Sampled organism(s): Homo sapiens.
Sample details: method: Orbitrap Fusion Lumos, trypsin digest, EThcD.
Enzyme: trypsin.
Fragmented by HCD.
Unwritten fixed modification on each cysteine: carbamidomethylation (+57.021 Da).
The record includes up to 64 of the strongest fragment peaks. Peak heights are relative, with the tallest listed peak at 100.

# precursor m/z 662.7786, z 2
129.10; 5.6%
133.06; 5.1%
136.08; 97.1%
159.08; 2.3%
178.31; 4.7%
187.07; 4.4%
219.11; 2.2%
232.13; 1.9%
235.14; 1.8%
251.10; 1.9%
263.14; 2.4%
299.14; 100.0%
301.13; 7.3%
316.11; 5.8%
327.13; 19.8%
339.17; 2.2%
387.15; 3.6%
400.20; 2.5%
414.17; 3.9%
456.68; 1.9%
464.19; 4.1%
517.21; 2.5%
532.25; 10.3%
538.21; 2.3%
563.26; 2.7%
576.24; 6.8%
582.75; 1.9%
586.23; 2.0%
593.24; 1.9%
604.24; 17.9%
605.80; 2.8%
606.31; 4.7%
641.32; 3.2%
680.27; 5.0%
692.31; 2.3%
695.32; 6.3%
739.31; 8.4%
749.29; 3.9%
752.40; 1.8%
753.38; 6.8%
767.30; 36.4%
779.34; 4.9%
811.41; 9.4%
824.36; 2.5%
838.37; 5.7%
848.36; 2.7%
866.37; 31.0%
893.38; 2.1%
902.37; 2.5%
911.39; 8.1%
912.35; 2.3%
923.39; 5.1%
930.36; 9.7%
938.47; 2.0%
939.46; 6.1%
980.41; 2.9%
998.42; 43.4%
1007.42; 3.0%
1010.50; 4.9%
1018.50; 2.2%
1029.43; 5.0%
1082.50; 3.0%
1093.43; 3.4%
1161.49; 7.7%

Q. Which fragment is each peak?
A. {"a2": 299.14, "immonium Y": 136.08, "y9": 998.42, "b2": 327.13, "y5": 532.25, "b7": 930.36, "y8": 911.39, "y10": 1161.49, "internal-YH": 301.13, "y6": 695.32, "y2": 133.06, "internal-YHY": 464.19, "b3": 414.17, "b8": 1093.43, "y9-H2O": 980.41, "internal-YHYV": 563.26, "internal-SEYH": 517.21, "y7": 824.36, "internal-HYV": 400.20, "a7": 902.37, "internal-YV": 263.14, "b7-H2O": 912.35, "b8-H2O^2": 538.21, "y8-H2O": 893.38, "y3": 232.13, "internal-YS": 251.10, "b7-H2O^2": 456.68, "internal-EYHY": 593.24, "internal-YV-CO": 235.14}

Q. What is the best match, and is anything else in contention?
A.
  YYSSEYHYVGG [near certain]

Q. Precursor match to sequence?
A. Theoretical m/z = 662.7777, thus error = +1.4 ppm.

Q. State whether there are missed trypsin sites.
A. No, none.